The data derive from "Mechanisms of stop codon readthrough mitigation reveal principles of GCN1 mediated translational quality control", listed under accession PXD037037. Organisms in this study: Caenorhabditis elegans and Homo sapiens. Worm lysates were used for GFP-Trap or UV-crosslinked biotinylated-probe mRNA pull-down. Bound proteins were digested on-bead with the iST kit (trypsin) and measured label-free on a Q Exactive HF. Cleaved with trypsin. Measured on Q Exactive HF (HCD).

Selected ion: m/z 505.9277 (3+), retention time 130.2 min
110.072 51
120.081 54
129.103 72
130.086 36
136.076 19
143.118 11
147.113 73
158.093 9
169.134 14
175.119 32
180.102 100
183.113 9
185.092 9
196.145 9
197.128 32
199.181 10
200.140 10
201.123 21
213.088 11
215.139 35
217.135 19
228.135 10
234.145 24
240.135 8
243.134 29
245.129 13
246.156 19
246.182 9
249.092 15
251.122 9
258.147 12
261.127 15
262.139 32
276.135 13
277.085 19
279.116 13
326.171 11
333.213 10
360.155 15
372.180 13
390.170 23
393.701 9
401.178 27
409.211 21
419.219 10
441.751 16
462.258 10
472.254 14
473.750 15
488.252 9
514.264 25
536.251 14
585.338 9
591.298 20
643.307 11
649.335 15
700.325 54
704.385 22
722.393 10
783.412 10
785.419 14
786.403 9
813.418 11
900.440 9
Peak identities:
- y1, 147.113
- y4, 536.251
- y5, 649.335
- y6^2, 393.701
- y7, 900.440
- y10^3, 419.219
- b2, 261.127
- b3, 390.170
- y1-H2O, 129.103
- y1-NH3, 130.086
- y2-NH3, 258.147
- y4-CH4SO, 472.254
- y5-CH4SO, 585.338
- y6-CH4SO, 722.393
- b2-CH4SO, 197.128
- b3-CH4SO, 326.171
- imm(H), 110.072
Sequence: LM(ox)ELLNHIM(ox)NQK
Estimated confidence: very strong, 99%
Theoretical neutral mass: 1514.7585 Da; Intensity explained: 32%; Bonds covered: 7 of 11; Protein match: RNA helicase (ddx-17, Q9XUW5); Protein's organism: Caenorhabditis elegans; Order taken from the database: L1-M2, M9-Q11